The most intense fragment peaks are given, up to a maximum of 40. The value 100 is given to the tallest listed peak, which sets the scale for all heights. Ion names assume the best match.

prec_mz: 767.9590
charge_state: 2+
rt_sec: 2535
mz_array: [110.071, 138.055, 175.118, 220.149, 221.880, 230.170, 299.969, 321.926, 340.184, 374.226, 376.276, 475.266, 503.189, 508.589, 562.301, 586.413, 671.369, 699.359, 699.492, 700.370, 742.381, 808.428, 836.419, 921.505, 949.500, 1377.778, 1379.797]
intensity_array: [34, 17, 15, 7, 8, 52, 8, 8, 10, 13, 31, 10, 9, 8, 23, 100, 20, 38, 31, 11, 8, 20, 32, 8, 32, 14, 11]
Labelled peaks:
* 376.276 = y1 +K[TMT6plex]
* 586.413 = y3 +PL
* 699.492 = y4 +L
* 374.226 = b2 +[TMT6plex]-GS
* 475.266 = b3 +T
* 562.301 = b4 +S
* 699.359 = b5 +H
* 836.419 = b6 +H
* 949.500 = b7 +L
* 671.369 = a5
* 808.428 = a6
* 921.505 = a7
* 110.071 = imm H
* 230.170 = cleaved tag
Peptide call: [TMT6plex]-GSTSHHLPLK[TMT6plex]
Match confidence: confident, 99%
Could also be: none in contention
Elemental formula: C63[13C]8H117N17[15N]2O18; Precursor error: +0.1 ppm; Share of listed intensity explained: 77%; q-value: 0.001; Organism: Canis lupus; Precursor neutral mass: 1533.903 Da; Residues whose order the peaks leave open: G1-S2, P8-L9

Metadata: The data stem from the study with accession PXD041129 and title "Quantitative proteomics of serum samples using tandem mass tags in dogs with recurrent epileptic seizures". The analysed material came from Canis lupus. Conditions of this sample: material: serum. Proteins were proteolysed with trypsin. Spectrometer: Q Exactive.